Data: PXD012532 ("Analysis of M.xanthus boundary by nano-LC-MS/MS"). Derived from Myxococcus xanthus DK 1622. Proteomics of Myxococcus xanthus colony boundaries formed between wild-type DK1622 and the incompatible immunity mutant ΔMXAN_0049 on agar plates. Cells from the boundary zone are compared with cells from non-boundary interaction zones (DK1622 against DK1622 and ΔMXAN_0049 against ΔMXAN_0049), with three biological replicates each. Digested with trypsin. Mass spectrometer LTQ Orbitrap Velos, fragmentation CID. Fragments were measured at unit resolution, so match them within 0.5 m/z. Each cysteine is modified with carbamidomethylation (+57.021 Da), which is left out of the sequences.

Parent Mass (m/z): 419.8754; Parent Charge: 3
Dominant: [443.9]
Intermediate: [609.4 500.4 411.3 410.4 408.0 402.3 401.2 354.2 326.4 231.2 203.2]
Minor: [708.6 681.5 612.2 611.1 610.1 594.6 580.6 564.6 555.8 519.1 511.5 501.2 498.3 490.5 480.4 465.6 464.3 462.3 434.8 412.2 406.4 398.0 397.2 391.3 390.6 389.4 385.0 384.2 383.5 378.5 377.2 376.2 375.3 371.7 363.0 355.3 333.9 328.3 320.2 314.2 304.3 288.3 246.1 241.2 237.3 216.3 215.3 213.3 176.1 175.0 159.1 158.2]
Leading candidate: EELGSDHPFVK (almost certain)
Monoisotopic mass: 1256.6037 Da
Explained intensity: 40%
Bond coverage: 3 of 10
Protein match: Dipeptidyl-peptidase (MXAN_3774, Q1D5W7)
Position in protein: 461-471
Taxon: Myxococcus xanthus
Stretches of unproven order: G4-F9, V10-K11
Fragment assignments:
231.2: a(2)
241.2: b(2)-H2O
246.1: y(2)
354.2: b(3)-H2O
355.3: b(3)-H2O iso1
401.2: a(4)
411.3: b(4)-H2O
412.2: b(4)-H2O iso1
443.9: y(8)^2
500.4: y(9)^2